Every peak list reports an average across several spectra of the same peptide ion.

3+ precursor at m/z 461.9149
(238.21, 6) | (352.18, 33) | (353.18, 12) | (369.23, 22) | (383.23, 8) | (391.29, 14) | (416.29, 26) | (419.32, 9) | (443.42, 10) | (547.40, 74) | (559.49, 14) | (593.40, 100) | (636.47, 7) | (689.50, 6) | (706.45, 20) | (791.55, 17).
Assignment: VHDQIIMLESAK
Confidence: 90%
Alternative assignments: none close
Modifications: none | Monoisotopic mass: 1382.7228 Da | Share of listed intensity explained: 75% | Cleavages seen: 4 of 11 | Order not fixed by the main ion series: V1-D3, Q4-I5, L8-K12
Fragment assignments:
(238.21, 6) <?> | (352.18, 33) <b3> | (353.18, 12) <?> | (369.23, 22) <?> | (383.23, 8) <?> | (391.29, 14) <?> | (416.29, 26) <y4-18> | (419.32, 9) <b7^2> | (443.42, 10) <?> | (547.40, 74) <y5> | (559.49, 14) <?> | (593.40, 100) <b5> | (636.47, 7) <?> | (689.50, 6) <b6-17> | (706.45, 20) <b6> | (791.55, 17) <y7>.

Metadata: Source species: Zea mays. MS2 fragmentation method: HCD. MS2 resolution: low (0.5 m/z tolerance).